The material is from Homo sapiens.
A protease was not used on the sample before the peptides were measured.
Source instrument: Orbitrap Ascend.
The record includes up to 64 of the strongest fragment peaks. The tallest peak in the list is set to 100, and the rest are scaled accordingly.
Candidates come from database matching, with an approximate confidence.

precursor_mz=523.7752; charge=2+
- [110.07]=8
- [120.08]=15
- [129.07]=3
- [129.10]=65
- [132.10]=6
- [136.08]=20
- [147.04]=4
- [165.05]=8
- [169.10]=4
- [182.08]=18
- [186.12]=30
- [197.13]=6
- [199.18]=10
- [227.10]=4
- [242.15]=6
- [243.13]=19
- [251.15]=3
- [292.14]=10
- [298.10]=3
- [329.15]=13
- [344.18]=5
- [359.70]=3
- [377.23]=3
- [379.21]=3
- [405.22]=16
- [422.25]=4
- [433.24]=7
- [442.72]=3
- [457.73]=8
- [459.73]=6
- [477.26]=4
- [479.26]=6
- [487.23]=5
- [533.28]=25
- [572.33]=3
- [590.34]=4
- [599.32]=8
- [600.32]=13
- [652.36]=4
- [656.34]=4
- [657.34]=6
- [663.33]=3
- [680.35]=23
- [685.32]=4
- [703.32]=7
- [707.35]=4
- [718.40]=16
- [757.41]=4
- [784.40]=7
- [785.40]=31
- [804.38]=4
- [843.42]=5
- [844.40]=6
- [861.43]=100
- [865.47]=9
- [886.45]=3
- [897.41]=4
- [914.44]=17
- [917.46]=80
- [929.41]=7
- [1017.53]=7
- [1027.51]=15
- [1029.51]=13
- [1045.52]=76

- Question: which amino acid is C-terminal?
  Tyrosine [Y].

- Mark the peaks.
  182.08 = y1 +Y, 329.15 = y2 +F, 707.35 = y5 +HLQ, 861.43 = y7 +PG, 186.12 = b2 +GK, 477.26 = b5 +PGH, 590.34 = b6 +L, 718.40 = b7 +Q, 359.70 = b7^2, 865.47 = b8 +F, 433.24 = b8^2, 844.40 = y7-17, 169.10 = b2-17, 572.33 = b6-18, 292.14 = PGH internal, 379.21 = HLQ internal, 405.22 = PGHL internal, 533.28 = PGHLQ internal, 680.35 = PGHLQF internal, 110.07 = imm. H, 120.08 = imm. F, 136.08 = imm. Y

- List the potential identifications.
  GKPGHLQFY
Confidence: almost certain, 99%
Could also be: none in contention

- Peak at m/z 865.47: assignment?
  Peak m/z 865.47 -> b8: the first 8 residues (GKPGHLQF), charge 1+.

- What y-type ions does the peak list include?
  y1, y2, y5 and y7.